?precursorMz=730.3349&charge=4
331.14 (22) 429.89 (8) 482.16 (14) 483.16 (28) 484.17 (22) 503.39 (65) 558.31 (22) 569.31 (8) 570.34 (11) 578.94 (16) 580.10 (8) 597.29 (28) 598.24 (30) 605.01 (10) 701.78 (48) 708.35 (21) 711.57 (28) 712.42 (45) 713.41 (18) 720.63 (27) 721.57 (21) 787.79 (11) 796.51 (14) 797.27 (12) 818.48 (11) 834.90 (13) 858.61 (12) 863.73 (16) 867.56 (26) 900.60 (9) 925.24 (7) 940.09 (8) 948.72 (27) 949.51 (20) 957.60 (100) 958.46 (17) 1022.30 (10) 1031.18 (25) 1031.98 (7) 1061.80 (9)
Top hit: N[Deamidated]GNMNHKPQYPHSYEDFKGDVQPSK
Estimated confidence: uncertain
Also possible: NGN[Deamidated]MNHKPQYPHSYEDFKGDVQPSK - outside chance; NGNMN[Deamidated]HKPQYPHSYEDFKGDVQPSK - outside chance; NGNMNHKPQ[Deamidated]YPHSYEDFKGDVQPSK - outside chance
Assigned peaks for the leading candidate: 331.14 -> y3 +PSK, 558.31 -> y5 +VQ, 429.89 -> y8^2+ +KGD, 867.56 -> y15^2+, 578.94 -> y15^3+, 1061.80 -> y18^2+ +PQY, 708.35 -> y18^3+, 796.51 -> y20^3+ +HK, 957.60 -> b16^2+, 1031.18 -> b17^2+ +F, 787.79 -> b20^3+ +KGD, 712.42 -> y7-H2O, 940.09 -> y16-H2O^2+, 701.78 -> b12-H2O^2+ or b12-NH3^2+, 858.61 -> y8 or y15-H2O^2+, 713.41 -> y7-H2O iso1

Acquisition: The sample is from Arabidopsis thaliana. Digestion was done with trypsin. Acquisition was done on LTQ Orbitrap Velos. Fragments were measured at unit resolution, so match them within 0.5 m/z.